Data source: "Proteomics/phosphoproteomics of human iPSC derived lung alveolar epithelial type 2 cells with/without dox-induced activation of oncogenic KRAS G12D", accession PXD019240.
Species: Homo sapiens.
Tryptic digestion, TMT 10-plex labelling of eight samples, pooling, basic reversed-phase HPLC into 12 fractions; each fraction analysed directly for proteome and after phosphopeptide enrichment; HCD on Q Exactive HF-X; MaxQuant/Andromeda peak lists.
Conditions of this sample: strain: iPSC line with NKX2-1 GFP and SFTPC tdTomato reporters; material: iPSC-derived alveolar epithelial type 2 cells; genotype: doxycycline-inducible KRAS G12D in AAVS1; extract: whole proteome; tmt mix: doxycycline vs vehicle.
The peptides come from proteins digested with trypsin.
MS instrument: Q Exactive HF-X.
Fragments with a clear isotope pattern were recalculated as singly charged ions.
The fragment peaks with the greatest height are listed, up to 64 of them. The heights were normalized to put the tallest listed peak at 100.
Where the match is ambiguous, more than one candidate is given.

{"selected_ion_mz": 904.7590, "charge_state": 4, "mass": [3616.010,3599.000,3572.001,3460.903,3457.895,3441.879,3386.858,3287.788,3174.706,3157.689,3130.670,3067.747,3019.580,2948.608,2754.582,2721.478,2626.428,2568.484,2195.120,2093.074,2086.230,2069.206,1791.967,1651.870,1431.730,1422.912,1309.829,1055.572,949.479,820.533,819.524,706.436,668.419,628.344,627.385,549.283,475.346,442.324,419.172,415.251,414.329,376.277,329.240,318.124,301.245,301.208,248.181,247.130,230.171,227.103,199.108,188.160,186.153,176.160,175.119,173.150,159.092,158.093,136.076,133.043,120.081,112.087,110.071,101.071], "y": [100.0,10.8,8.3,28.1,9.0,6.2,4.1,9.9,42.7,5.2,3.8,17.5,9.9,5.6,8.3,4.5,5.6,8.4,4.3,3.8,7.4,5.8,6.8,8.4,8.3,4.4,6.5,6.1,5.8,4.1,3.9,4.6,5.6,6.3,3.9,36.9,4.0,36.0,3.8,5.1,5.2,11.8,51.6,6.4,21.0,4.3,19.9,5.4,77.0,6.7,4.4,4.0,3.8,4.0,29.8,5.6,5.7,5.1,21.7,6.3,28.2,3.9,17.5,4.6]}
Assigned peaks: y1 +R at 175.119, y4 +LTC[Carbamidomethyl] at 549.283, y8 at 949.479, y13 at 1431.730, y19 at 2093.074, y23 at 2721.478, y25 +LN at 2948.608, y27 +PE at 3174.706, y28 +I at 3287.788, b1 +[TMT6plex]-V at 329.240, b2 +I at 442.324, b4 +PE at 668.419, b8 at 1309.829, b9 +L at 1422.912, b15 at 2086.230, b20 at 2568.484, b22 +VS at 2754.582, b25 +VVD at 3067.747, y1-NH3 at 158.093, y2-NH3 at 318.124, y3-NH3 at 419.172, y27-NH3 at 3157.689, b15-NH3 at 2069.206, a1 at 301.245, a2 at 414.329, prec at 3616.010, internal PT at 199.108, internal PE at 227.103, R-NH3 immonium at 112.087, F immonium at 120.081, C(cam) immonium at 133.043, tag ion at 230.171
Candidate sequences:
1. [TMT6plex]-VIPELNGK[TMT6plex]LTGMAFRVPTANVSVVDLTC[Carbamidomethyl]R, 0.99
Matched intensity: 69% | Bond coverage: 14 of 28 | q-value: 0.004